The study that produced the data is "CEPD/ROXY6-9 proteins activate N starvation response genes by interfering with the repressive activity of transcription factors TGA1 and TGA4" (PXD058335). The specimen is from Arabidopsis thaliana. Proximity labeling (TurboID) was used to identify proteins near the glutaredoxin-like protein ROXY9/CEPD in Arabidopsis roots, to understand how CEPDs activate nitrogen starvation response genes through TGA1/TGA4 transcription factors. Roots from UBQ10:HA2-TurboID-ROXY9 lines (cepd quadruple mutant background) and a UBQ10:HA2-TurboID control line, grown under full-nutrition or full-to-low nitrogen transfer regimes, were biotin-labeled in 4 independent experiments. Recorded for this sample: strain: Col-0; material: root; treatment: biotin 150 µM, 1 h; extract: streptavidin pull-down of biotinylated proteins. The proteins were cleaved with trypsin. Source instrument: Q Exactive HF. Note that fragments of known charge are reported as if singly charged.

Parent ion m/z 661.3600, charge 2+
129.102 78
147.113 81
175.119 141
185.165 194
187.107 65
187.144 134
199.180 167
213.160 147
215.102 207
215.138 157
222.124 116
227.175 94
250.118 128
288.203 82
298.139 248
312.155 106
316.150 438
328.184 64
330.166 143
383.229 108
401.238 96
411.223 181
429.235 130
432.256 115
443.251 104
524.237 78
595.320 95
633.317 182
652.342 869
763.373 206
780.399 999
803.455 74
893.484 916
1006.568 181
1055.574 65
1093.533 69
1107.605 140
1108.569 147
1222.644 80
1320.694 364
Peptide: VN(deam)TLLQGYSGIR [high]
Precursor mass error: +1.3 ppm | Backbone bonds with an ion: 10 of 11 | Observed mass: 1320.705 Da | Order not shown by the fragments: S9-G10
Explained peaks: y1 (175.119) | a2 (187.107) | internal TL-CO (187.144) | internal LL-CO (199.180) | b2 (215.102) | internal TL (215.138) | internal LL (227.175) | y2 (288.203) | b3-H2O (298.139) | internal N(deam)TL-H2O (312.155) | b3 (316.150) | internal N(deam)TL (330.166) | a4 (401.238) | b4-H2O (411.223) | b4 (429.235) | y4 (432.256) | internal N(deam)TLL (443.251) | y5 (595.320) | y6 (652.342) | y7-NH3 (763.373) | y7 (780.399) | y8 (893.484) | y9 (1006.568) | y11 (1222.644)